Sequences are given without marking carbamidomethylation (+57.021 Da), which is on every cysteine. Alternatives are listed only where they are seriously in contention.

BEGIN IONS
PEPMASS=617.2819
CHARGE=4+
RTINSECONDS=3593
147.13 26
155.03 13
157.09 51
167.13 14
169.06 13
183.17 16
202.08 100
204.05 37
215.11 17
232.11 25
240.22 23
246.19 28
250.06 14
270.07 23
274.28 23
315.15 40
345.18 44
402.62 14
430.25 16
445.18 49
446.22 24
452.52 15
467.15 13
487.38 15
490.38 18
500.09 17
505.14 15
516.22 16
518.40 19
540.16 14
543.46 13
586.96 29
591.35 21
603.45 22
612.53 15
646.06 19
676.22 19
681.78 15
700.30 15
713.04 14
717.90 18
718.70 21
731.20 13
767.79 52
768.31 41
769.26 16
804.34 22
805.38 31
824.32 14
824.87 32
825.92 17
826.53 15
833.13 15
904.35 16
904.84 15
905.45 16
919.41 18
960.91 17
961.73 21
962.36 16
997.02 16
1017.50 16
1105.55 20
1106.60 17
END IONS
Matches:
- SNLCALCIGDEKGEN(deam)KCAPNSK 98%
Modified residues: deamidation on N15
Mass error: -0.0 ppm
Share of listed intensity explained: 32%
Backbone bonds with an ion: 13 of 21
Protein: Lactotransferrin (Ltf, P08071)
Residues: 517-538
Residues the ladder does not order: S1-N2, C4-A5, G9-K12, G13-E14, P19-S21
Assignments:
ion	m/z
y1	147.13
b2	202.08
b3	315.15
y4	445.18
y5	516.22
y6	676.22
y12^2 or b12^2	681.78
y14^2	767.79
y7	804.34
y15^2	824.87
y16^2	904.35
y8	919.41
y17^2	960.91
y10	1105.55
y10+i	1106.60

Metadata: The sample material stems from Mus musculus. The protease here was trypsin. MS2 resolution: low (0.5 m/z tolerance).